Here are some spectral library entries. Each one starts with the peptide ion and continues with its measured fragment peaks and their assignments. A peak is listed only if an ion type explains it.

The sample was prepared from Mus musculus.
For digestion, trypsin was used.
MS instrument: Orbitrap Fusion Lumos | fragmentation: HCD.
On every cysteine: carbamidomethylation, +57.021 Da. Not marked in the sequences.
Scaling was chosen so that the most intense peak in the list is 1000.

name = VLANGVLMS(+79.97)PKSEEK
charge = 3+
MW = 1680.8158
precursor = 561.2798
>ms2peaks
mass_to_charge 147.113; abundance 244; assignment y1 | mass_to_charge 185.165; abundance 1000; assignment a2 | mass_to_charge 213.160; abundance 409; assignment b2 | mass_to_charge 226.155; abundance 52; assignment internal-PK | mass_to_charge 245.130; abundance 41; assignment internal-LM | mass_to_charge 258.147; abundance 78; assignment y2-H2O | mass_to_charge 276.156; abundance 134; assignment y2 | mass_to_charge 459.218; abundance 63; assignment y8-H3PO4(2+) |
mass_to_charge 492.229; abundance 86; assignment y4 | mass_to_charge 515.766; abundance 217; assignment y9-H3PO4(2+) | mass_to_charge 564.757; abundance 110; assignment y9(2+) | mass_to_charge 593.812; abundance 216; assignment y11-H3PO4(2+) | mass_to_charge 642.796; abundance 54; assignment y11(2+) | mass_to_charge 717.379; abundance 322; assignment y6 | mass_to_charge 786.394; abundance 96; assignment y7-H3PO4 | mass_to_charge 884.384; abundance 104; assignment y7 |
mass_to_charge 917.440; abundance 354; assignment y8-H3PO4 | mass_to_charge 1015.426; abundance 102; assignment y8 | mass_to_charge 1030.526; abundance 282; assignment y9-H3PO4 | mass_to_charge 1128.505; abundance 149; assignment y9
Confidence: 99%

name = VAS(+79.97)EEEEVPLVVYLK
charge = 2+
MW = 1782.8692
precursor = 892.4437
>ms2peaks
mass_to_charge 147.113; abundance 117; assignment y1 | mass_to_charge 171.113; abundance 83; assignment b2 | mass_to_charge 183.149; abundance 37; assignment internal-PL-CO | mass_to_charge 211.144; abundance 94; assignment internal-PL | mass_to_charge 240.135; abundance 104; assignment b3-H3PO4 | mass_to_charge 241.082; abundance 49; assignment internal-EE-H2O | mass_to_charge 259.093; abundance 90; assignment internal-EE | mass_to_charge 260.197; abundance 128; assignment y2 |
mass_to_charge 263.139; abundance 50; assignment internal-VY | mass_to_charge 310.213; abundance 242; assignment internal-VPL | mass_to_charge 338.110; abundance 53; assignment b3 | mass_to_charge 358.162; abundance 53; assignment internal-EEV | mass_to_charge 362.209; abundance 31; assignment internal-VVY | mass_to_charge 369.178; abundance 148; assignment b4-H3PO4 | mass_to_charge 370.126; abundance 46; assignment internal-EEE-H2O | mass_to_charge 388.137; abundance 49; assignment internal-EEE |
mass_to_charge 409.282; abundance 204; assignment internal-VPLV | mass_to_charge 423.262; abundance 328; assignment y3 | mass_to_charge 498.221; abundance 161; assignment b5-H3PO4 | mass_to_charge 522.331; abundance 263; assignment y4 | mass_to_charge 572.346; abundance 162; assignment internal-PLVVY | mass_to_charge 621.398; abundance 89; assignment y5 | mass_to_charge 627.265; abundance 119; assignment b6-H3PO4 | mass_to_charge 685.431; abundance 91; assignment internal-PLVVYL |
mass_to_charge 734.485; abundance 30; assignment y6 | mass_to_charge 756.307; abundance 276; assignment b7-H3PO4 | mass_to_charge 758.408; abundance 50; assignment y13-H3PO4(2+) | mass_to_charge 793.920; abundance 26; assignment y14-H3PO4(2+) | mass_to_charge 831.537; abundance 1000; assignment y7 | mass_to_charge 843.456; abundance 75; assignment p-H3PO4(2+) | mass_to_charge 854.283; abundance 22; assignment b7 | mass_to_charge 855.376; abundance 222; assignment b8-H3PO4 |
mass_to_charge 930.605; abundance 257; assignment y8 | mass_to_charge 1059.647; abundance 214; assignment y9 | mass_to_charge 1065.513; abundance 67; assignment b10-H3PO4 | mass_to_charge 1164.576; abundance 53; assignment b11-H3PO4 | mass_to_charge 1170.676; abundance 36; assignment y10-H2O | mass_to_charge 1188.689; abundance 268; assignment y10 | mass_to_charge 1263.646; abundance 22; assignment b12-H3PO4 | mass_to_charge 1299.718; abundance 34; assignment y11-H2O |
mass_to_charge 1317.735; abundance 134; assignment y11 | mass_to_charge 1515.793; abundance 24; assignment y13-H3PO4
Confidence: 99%